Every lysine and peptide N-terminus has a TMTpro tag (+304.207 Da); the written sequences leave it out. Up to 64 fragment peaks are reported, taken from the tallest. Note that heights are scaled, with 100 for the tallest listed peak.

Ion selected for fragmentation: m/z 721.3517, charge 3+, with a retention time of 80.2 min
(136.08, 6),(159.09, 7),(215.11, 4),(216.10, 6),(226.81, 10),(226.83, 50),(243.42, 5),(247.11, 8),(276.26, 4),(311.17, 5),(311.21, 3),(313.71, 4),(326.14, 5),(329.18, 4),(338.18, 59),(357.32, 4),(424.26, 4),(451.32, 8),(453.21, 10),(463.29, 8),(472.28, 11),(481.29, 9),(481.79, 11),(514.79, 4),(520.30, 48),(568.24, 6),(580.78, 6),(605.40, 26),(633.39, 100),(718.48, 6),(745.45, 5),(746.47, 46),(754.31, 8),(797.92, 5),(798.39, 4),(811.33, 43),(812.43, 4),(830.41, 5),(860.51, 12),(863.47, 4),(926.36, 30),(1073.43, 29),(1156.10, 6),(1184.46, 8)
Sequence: GTGLLNTQFDGWDDYR [high]
Mods: only the fixed ones; Formula: C90[13C]7H141N23[15N]2O31; Matched intensity: 72%; Cleavages seen: 12 of 15; From protein: Large ribosomal subunit assembly factor BipA (typA, Q6MRF0); Taxon: Bdellovibrio bacteriovorus; Neutral mass: 2161.033 Da
Explained peaks:
b4: 633.39
y2: 338.18
b3: 520.30
b5: 746.47
y6: 811.33
y7: 926.36
y8: 1073.43
a4: 605.40
b6: 860.51
y3: 453.21
y9-NH3: 1184.46
b2: 463.29
y5: 754.31
imm. W: 159.09
y4: 568.24
a5: 718.48
imm. Y: 136.08
internal NT: 216.10
internal LNT-H2O: 311.17
internal LNT: 329.18

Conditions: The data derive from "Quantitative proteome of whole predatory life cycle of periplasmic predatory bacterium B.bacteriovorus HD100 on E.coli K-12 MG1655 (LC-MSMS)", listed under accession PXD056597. Sample from Bdellovibrio bacteriovorus HD100. The sample: strain: HD100 and K-12 MG1655; material: cell pellet; genotype: wild type; medium: Ca/HEPES buffer. The peptides come from proteins digested with trypsin. Spectrometer: Orbitrap Fusion Lumos.